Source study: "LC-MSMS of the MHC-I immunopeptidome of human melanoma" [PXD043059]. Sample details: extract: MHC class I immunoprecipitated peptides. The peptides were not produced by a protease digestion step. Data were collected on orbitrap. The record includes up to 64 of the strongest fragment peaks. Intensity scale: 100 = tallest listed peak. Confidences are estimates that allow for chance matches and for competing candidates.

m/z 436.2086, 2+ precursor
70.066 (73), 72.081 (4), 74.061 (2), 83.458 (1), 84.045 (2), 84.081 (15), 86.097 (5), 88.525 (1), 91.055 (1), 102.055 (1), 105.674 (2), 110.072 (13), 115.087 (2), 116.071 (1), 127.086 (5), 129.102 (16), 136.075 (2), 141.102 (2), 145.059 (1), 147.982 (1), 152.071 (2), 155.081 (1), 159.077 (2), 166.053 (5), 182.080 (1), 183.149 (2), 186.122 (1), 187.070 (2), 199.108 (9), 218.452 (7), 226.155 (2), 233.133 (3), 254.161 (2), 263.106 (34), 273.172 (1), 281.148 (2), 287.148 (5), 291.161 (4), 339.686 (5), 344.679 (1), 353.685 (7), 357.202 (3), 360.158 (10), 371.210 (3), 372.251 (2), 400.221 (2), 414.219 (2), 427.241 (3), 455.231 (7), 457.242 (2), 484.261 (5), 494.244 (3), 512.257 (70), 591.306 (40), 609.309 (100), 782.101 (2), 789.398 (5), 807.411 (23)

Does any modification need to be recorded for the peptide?
Yes. Modification(s): oxidation on M9.

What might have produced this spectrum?
GPRGSGPPM[+15.9949]
Confidence: 98%
Could also be: n/a

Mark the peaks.
b7 609.309; imm. P 70.066; b6 512.257; y2 263.106; y3 360.158; y2-CH4SO 199.108; b5 455.231; b8 2+ 353.685; y1 166.053; a6 484.261; a2 127.086; b6-H2O 494.244; a5 427.241; int. PR 254.161; b8-H2O 2+ 344.679; b2 155.081; y1-CH4SO 102.055; int. GS 145.059

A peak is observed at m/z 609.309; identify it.
The annotation at m/z 609.309 is b7, which stands for the first 7 residues (GPRGSGP), charge 1+.

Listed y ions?
y1, y2 and y3.

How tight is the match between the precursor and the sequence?
By calculation the m/z is 436.2082, which means an error of +1.0 ppm.

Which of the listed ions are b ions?
b2, b5, b6, b7 and b8.